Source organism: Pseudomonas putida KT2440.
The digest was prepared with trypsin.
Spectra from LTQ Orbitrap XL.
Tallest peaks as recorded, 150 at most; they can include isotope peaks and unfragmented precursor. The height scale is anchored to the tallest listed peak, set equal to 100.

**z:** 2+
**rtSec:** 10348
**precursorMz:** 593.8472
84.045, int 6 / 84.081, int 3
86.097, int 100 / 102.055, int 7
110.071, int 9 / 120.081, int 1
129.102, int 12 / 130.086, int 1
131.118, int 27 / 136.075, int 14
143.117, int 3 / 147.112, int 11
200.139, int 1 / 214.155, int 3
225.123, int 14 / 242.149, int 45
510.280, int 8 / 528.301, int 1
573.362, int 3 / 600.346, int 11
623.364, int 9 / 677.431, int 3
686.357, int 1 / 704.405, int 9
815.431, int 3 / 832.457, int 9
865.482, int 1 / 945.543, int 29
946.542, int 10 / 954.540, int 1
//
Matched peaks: 147.112 -> y1 +K, 573.362 -> y5, 704.405 -> y6 +M, 832.457 -> y7 +Q, 945.543 -> y8 +L, 242.149 -> b2 +LQ, 129.102 -> y1-H2O, 130.086 -> y1-NH3, 815.431 -> y7-NH3, 528.301 -> y9-H2O 2+, 225.123 -> b2-NH3, 214.155 -> a2, 84.045 -> immonium E-H2O, 84.081 -> immonium K-NH3, 86.097 -> immonium L/I, 102.055 -> immonium E, 946.542 -> y8 iso1
Rank 1: LQLQMAELIK
Estimated probability: 99%
Mods: none | Calculated mass: 1185.6791 Da | Error: +0.6 ppm | Matched intensity: 75% | Organism: Pseudomonas putida